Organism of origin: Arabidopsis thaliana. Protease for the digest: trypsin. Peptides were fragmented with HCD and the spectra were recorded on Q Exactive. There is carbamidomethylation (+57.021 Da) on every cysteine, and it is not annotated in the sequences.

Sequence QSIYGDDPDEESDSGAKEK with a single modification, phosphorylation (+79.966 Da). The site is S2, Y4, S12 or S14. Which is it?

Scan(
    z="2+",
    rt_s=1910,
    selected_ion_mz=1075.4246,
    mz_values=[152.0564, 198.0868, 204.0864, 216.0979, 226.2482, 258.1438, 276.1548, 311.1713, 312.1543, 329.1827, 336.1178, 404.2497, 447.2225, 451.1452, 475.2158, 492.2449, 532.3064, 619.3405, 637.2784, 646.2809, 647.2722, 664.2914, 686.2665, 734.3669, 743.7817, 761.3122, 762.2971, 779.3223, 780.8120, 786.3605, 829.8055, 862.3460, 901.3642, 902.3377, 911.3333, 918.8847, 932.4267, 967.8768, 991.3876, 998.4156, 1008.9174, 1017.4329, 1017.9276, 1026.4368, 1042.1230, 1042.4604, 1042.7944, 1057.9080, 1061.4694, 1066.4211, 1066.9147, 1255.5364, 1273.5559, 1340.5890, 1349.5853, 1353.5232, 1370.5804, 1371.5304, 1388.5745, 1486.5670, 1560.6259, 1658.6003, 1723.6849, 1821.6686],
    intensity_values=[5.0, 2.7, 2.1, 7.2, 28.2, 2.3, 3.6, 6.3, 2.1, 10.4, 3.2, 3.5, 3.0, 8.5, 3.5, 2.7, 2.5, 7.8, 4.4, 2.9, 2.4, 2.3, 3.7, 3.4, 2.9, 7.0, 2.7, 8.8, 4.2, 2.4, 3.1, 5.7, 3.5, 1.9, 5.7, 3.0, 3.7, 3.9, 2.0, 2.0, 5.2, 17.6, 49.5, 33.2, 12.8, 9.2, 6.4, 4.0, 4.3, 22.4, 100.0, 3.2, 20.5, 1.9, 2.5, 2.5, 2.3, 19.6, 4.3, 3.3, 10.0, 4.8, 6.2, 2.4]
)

y6 at 619.3405 and y7 at 734.3669 will fit S12 but will not fit S14. When tested against b7 at 779.3223, y12 at 1371.5304 and y15 at 1658.6003, the placement at S12 holds and the placement at Y4 does not. Supporting ion data: b3 at 329.1827, b7 at 779.3223 and y12 at 1371.5304. Fit: S12, not S2. Localized to S12: QSIYGDDPDEES(ph)DSGAKEK.

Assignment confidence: 99%
Explained peaks:
| m/z | ion |
|---|---|
| 1066.9147 | precursor-NH3++ |
| 1026.4368 | precursor-H3PO4++ |
| 1066.4211 | precursor-H2O++ |
| 1273.5559 | y12-H3PO4 |
| 1371.5304 | y12 |
| 329.1827 | b3 |
| 1560.6259 | y15-H3PO4 |
| 779.3223 | b7 |
| 451.1452 | internal YGDD |
| 619.3405 | y6 |
| 216.0979 | b2 |
| 761.3122 | b7-H2O |
| 311.1713 | b3-H2O |
| 1723.6849 | y16-H3PO4 |
| 911.3333 | y16++ |
| 862.3460 | y16-H3PO4++ |
| 1658.6003 | y15 |
| 637.2784 | y12-H3PO4++ |
| 1388.5745 | y13-H3PO4 |
| 1061.4694 | y10-H3PO4 |
| 780.8120 | y15-H3PO4++ |
| 967.8768 | y17++ |
| 686.2665 | y12++ |
| 932.4267 | y9-H3PO4 |
| 276.1548 | y2 |
| 404.2497 | y3 |
| 475.2158 | b4-NH3 |
| 901.3642 | y8 |
| 734.3669 | y7 |
| 1486.5670 | y13 |
| 336.1178 | internal YGD |
| 829.8055 | y15++ |
| 918.8847 | y17-H3PO4++ |
| 646.2809 | b6-H2O |
| 743.7817 | y13++ |
| 198.0868 | b2-H2O |
| 492.2449 | b4 |
| 762.2971 | b7-NH3 |
| 1353.5232 | y12-H2O |
| 532.3064 | y5 |
| 1821.6686 | y16 |
| 647.2722 | b6-NH3 |
| 664.2914 | b6 |
| 258.1438 | y2-H2O |
| 312.1543 | b3-NH3 |
| 991.3876 | b9 |
| 902.3377 | y16-H2O++ |